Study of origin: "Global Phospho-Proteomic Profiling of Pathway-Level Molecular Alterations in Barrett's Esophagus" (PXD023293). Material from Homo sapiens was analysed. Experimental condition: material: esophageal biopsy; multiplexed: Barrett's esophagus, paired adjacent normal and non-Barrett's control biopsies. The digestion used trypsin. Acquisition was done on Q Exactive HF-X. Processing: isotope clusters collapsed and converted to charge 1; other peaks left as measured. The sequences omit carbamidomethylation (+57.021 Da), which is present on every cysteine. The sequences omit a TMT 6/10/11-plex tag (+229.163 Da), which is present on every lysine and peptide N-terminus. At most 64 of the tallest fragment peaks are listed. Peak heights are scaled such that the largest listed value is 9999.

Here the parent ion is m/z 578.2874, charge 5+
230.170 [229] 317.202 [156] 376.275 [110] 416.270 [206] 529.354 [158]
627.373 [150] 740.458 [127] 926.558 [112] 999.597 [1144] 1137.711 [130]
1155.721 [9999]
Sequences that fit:
- HHNQSTAINLNNPESQSMHLETR, probability 0.60
Observed mass: 2886.401 Da
Fragment matches: 230.170 [tag ion]